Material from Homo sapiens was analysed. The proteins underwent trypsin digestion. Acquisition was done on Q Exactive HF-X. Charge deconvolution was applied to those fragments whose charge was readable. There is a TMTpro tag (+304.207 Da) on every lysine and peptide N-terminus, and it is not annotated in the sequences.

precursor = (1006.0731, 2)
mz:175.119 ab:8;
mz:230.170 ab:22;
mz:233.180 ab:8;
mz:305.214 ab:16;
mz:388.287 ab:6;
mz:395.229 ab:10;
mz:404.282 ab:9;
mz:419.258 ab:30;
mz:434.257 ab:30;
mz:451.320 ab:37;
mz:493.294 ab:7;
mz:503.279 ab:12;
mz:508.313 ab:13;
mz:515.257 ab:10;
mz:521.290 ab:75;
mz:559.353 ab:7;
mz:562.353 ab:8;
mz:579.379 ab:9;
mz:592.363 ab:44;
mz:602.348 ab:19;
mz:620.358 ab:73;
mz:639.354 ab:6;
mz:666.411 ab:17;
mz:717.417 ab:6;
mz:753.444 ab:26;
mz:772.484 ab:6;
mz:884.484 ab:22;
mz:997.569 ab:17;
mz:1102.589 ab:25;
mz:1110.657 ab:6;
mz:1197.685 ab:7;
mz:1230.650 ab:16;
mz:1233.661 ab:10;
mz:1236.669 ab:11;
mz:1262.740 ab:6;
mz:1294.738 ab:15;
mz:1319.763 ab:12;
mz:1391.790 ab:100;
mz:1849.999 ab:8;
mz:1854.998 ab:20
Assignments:
y(1)	451.320
y(2)	579.379
y(3)	666.411
y(4)	753.444
y(5)	884.484
y(6)	997.569
y(7)	1110.657
y(8)	1197.685
y(9)	1294.738
y(10)	1391.790
b(1)	434.257
b(2)	521.290
b(3)	620.358
b(4)	717.417
y(2)-17	562.353
y(9)-17^2	639.354
b(2)-18	503.279
b(3)-18	602.348
a(2)	493.294
a(3)	592.363
internal-PPSI	395.229
internal-PPSII	508.313
tag ion	305.214
Putative peptide: ESVPPSIIMSSQK
Reliability: 99%
Matched intensity: 73%; Protein: NADH dehydrogenase [ubiquinone] 1 alpha subcomplex subunit 7 (NDUFA7, O95182); Location: 62-74; Order not shown by the fragments: none